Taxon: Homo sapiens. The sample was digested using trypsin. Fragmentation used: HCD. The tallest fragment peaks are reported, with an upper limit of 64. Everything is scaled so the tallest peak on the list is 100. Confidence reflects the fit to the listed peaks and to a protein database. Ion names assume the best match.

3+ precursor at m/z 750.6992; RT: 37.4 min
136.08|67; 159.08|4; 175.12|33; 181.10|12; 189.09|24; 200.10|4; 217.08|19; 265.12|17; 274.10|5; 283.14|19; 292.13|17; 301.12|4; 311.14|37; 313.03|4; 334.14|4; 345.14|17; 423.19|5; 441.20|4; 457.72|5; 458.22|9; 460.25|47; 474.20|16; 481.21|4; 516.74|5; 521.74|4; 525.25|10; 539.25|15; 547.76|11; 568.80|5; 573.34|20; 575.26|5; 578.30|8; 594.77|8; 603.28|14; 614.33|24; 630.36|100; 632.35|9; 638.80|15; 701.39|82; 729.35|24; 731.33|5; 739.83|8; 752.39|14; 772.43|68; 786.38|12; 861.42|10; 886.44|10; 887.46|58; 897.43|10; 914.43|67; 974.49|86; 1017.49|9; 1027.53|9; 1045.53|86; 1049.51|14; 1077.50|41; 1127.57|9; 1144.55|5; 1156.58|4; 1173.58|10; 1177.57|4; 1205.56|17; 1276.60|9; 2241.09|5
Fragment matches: 175.12 y1 +R, 460.25 y4 +GLD, 573.34 y5 +L, 630.36 y6 +G, 701.39 y7 +A, 772.43 y8 +A, 887.46 y9 +D, 974.49 y10 +S, 1045.53 y11 +A, 1173.58 y12 +Q, 217.08 b2 +SE, 345.14 b3 +Q, 458.22 b4 +L, 614.33 b5 +R, 729.35 b6 +N(+0.98), 786.38 b7 +G, 914.43 b8 +Q, 457.72 b8++, 1077.50 b9 +Y, 539.25 b9++, 1205.56 b10 +Q, 603.28 b10++, 1276.60 b11 +A, 638.80 b11++, 739.83 b13++ +SD, 578.30 y12-H2O++, 441.20 b4-NH3, 594.77 b10-NH3++, 189.09 a2, 886.44 a8, 1049.51 a9, 159.08 int(AS), 200.10 int(QA), 274.10 int(ASD), 292.13 int(QY), 301.12 int(N(+0.98)GQ), 136.08 immonium Y
Proposed sequence: SEQLRN(+0.98)GQYQASDAAGLGLDR (prob. 99%)
Mods: deamidation on N6; Error: +3.8 ppm; Intensity explained: 81%; Protein match: Chondroitin sulfate N-acetylgalactosaminyltransferase 1 (CSGALNACT1, Q8TDX6); Residues: 90-110; Taxon: Homo sapiens; Observed mass: 2249.076 Da